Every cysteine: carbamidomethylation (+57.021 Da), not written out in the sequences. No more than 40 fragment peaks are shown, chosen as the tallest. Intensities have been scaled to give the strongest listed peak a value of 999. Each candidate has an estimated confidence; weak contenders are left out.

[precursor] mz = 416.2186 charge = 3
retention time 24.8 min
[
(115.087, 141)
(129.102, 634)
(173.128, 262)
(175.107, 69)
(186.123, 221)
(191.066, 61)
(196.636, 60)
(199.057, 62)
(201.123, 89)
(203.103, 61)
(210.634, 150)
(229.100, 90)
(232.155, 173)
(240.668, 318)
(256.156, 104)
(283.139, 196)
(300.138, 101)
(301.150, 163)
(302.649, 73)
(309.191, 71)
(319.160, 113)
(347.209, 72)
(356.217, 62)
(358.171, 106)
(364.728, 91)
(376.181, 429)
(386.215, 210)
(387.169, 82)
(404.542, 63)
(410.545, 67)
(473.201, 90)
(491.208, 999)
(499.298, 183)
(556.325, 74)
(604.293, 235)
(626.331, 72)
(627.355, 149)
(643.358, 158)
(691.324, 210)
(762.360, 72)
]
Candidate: KKPMASLDGKGD
Assignment confidence: high
Runners-up: nothing close
Elemental formula: C52H91N15O18S
Precursor error: -3.8 ppm
Backbone bonds with an ion: 8 of 11
Measured neutral mass: 1245.634 Da
Labelled peaks: 129.10 is b2++ | 173.13 is int SL-CO | 186.12 is int GK | 191.07 is y2 | 201.12 is int SL | 229.10 is int PM | 300.14 is int PMA | 301.15 is y3-H2O | 302.65 is y6++ | 319.16 is y3 | 358.17 is y4-H2O | 376.18 is y4 | 387.17 is int PMAS | 410.55 is precursor-NH3+++ | 473.20 is y5-H2O | 491.21 is y5 | 556.33 is b5 | 604.29 is y6 | 626.33 is b6-NH3 | 643.36 is b6 | 691.32 is y7 | 762.36 is y8

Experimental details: Sample species: Homo sapiens. How were the ions fragmented? By HCD.